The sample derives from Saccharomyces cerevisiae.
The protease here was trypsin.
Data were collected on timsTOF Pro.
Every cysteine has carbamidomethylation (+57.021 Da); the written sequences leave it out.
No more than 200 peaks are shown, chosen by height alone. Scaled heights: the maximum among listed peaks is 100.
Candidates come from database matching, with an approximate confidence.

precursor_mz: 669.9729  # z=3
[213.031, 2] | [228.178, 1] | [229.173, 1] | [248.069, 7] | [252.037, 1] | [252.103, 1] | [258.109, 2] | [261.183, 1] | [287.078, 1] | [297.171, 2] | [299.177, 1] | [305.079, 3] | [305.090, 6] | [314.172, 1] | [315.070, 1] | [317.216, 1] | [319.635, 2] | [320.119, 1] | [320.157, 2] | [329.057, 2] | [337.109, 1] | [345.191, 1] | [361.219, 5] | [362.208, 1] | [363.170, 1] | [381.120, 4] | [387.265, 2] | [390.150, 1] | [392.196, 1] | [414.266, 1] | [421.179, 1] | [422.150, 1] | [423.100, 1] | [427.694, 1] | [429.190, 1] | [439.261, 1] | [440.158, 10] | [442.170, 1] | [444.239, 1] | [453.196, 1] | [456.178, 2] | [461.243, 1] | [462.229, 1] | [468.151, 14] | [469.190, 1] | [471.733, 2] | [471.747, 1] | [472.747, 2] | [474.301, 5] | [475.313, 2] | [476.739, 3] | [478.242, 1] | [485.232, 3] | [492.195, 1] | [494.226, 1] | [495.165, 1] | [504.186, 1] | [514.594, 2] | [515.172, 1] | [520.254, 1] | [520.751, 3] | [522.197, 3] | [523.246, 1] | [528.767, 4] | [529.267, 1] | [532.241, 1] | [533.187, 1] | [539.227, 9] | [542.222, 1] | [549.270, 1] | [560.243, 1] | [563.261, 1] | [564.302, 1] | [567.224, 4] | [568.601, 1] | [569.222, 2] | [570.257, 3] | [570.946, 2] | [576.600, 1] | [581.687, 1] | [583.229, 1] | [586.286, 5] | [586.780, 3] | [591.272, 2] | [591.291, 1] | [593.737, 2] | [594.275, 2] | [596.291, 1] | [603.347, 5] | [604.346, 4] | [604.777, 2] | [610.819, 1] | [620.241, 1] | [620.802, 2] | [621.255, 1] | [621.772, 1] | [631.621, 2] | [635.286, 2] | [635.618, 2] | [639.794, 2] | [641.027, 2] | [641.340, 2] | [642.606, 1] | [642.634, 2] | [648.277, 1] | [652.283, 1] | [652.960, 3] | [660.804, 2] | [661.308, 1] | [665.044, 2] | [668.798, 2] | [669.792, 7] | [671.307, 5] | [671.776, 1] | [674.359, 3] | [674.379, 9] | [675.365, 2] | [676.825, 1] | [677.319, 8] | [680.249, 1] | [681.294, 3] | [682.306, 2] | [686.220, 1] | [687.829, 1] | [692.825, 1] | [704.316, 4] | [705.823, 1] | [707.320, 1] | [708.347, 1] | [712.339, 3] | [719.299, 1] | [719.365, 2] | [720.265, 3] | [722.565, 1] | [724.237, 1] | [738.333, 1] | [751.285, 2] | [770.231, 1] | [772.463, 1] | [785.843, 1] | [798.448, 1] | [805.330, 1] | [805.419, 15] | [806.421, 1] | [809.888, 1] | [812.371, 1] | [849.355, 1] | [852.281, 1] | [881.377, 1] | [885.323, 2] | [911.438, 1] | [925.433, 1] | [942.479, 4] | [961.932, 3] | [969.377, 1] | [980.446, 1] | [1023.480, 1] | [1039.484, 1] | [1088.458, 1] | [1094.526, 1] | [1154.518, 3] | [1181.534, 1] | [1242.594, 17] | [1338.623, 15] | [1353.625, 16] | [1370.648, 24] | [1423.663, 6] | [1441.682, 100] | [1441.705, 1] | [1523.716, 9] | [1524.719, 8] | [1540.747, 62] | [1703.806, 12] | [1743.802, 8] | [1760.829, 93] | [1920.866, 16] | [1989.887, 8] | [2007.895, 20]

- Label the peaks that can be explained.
  y3: 361.219
y4: 474.301
y5: 603.347
y6: 674.379
y7: 805.419
y8: 942.479
y8++: 471.747
y9++: 528.767
y10++: 586.286
y11: 1242.594
y12: 1370.648
y13: 1441.682
y14: 1540.747
y15: 1703.806
y16: 1760.829
y17: 1920.866
b2: 248.069
b3: 305.090
b4: 468.151
b5: 567.224
y9-NH3: 1039.484
y9-NH3++: 520.254
y10-NH3: 1154.518
y12-NH3: 1353.625
y12-H2O++: 676.825
y12-NH3++: 677.319
y13-H2O: 1423.663
y13-H2O++: 712.339
y14-NH3: 1523.716
y16-NH3: 1743.802
b3-H2O: 287.078
b6-H2O: 620.241
b11-NH3++: 593.737
a4: 440.158
a5: 539.227
precursor: 2007.895
int AEL: 314.172
int GYV: 320.157
int CGY: 381.120
y9++ iso1: 529.267
y5 iso1: 604.346
y7 iso1: 806.421
y14-NH3 iso1: 1524.719

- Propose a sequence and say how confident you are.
  SCGYVAQADNHMAELSVR (0.99)

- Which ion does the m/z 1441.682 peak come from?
  m/z 1441.682: y13, the last 13 residues (AQADNHMAELSVR), charge 1+.

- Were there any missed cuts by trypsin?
  There are none.

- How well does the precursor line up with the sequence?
  Calc. m/z 669.9719, error +1.5 ppm.